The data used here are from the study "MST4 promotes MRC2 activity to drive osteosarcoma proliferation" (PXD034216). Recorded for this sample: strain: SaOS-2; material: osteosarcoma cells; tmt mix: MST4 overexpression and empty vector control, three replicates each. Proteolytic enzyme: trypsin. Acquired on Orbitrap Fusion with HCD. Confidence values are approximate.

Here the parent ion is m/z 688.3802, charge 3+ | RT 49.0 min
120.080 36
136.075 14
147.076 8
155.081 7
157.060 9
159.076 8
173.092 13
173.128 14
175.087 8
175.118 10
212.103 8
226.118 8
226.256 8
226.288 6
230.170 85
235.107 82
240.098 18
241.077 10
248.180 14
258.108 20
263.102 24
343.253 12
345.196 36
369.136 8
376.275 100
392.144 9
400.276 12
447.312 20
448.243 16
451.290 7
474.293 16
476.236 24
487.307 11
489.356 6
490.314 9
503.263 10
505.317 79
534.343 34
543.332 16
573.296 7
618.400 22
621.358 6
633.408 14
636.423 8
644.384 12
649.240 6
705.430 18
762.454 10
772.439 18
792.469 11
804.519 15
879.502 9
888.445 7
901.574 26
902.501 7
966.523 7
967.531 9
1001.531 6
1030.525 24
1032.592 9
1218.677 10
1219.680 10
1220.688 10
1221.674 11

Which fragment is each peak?
230.170 [intact tag] | 343.253 [b1] | 376.275 [y1] | 447.312 [y2] | 534.343 [y3] | 543.332 [b3] | 633.408 [y4] | 644.384 [b4] | 762.454 [y5] | 772.439 [b5] | 1030.525 [b7]

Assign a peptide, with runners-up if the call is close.
(+229.16)-LAETQEEISAEVSAK(+229.16)
Estimated confidence: 0.99

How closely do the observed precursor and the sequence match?
A theoretical m/z of 688.3806 puts the error at -0.6 ppm.

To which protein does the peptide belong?
Putative RNA-binding protein Luc7-like 1 (LUC7L, Q9NQ29), residues 108 to 122.

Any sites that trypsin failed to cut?
The peptide contains none.

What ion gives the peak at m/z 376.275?
m/z: 376.275 | Ion: y1 | Description: the last residue (K), charge 1+